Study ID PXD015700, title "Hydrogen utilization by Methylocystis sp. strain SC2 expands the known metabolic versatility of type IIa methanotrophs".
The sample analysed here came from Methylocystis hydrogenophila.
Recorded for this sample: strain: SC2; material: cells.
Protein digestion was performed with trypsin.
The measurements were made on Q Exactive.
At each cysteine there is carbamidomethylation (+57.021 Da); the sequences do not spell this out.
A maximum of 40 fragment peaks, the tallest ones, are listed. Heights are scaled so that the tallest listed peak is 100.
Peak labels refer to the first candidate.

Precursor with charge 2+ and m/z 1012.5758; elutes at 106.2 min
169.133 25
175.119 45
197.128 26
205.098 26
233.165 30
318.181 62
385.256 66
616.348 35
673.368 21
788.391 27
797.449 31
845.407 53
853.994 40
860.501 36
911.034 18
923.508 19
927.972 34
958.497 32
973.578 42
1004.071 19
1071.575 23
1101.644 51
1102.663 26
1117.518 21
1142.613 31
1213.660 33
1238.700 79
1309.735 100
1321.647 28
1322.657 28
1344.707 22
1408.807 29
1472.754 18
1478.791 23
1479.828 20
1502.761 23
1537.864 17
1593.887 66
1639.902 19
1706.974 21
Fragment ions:
  175.119 y1+
  205.098 b2+
  318.181 b3+
  385.256 y3+
  616.348 b7+
  797.449 y16++
  853.994 y17++
  860.501 y8+
  923.508 b10+
  973.578 y9+
  1004.071 precursor-NH3++
  1101.644 y10+
  1238.700 y11+
  1309.735 y12+
  1408.807 y13+
  1593.887 y16+
  1639.902 b17+
  1706.974 y17+
First choice: GFILGGAVAHQLSAGFIPIR, confident, 99%
Modified residues: none
Calculated mass: 2023.1367 Da
Error: +0.2 ppm
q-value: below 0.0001
Source protein: Adenine phosphoribosyltransferase (apt, A0A3G8M7W8)
Protein positions: 59-78
Measured neutral mass: 2023.137 Da
Order not shown by the fragments: G1-F2, G5-A7, S13-I17, P18-I19
Apparently also in the isolation window: AVPVGEGAMAALLGADLDQAR (2+, m/z 1013.02): y7+ 788.391, y8+ 845.407, y9+ 958.497, y10+ 1071.575, y11+ 1142.613, y12+ 1213.660, y15+ 1472.754